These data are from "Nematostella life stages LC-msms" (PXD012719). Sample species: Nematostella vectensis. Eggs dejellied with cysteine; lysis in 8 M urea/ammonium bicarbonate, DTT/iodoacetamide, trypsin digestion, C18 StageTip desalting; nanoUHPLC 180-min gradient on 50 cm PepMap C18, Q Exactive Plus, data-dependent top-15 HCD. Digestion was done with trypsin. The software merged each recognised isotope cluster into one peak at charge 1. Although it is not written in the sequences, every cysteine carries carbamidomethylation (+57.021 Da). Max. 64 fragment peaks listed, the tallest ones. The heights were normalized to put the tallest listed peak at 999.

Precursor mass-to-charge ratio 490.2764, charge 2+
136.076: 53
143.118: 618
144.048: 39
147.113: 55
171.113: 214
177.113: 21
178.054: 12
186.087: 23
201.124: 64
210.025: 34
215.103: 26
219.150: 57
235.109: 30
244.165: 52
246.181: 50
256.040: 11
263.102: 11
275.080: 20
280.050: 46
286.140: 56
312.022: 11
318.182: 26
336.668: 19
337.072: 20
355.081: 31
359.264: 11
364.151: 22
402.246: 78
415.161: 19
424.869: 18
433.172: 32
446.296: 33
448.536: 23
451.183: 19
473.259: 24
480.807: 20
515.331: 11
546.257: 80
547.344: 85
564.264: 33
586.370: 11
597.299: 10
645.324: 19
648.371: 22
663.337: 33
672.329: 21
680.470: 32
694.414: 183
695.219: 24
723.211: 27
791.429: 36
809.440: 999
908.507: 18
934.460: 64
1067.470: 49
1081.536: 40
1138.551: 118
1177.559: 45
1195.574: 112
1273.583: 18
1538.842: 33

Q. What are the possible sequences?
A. AVDFTSLVK
Match confidence: 0.99

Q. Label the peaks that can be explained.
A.
a2	143.118
y1	147.113
b2	171.113
internal SL	201.124
internal VD	215.103
internal DF-CO	235.109
y2	246.181
internal DF	263.102
b3	286.140
y3	359.264
internal DFT	364.151
y4	446.296
internal DFTS	451.183
y5	547.344
y6	694.414
y7-H2O	791.429
y7	809.440
y8	908.507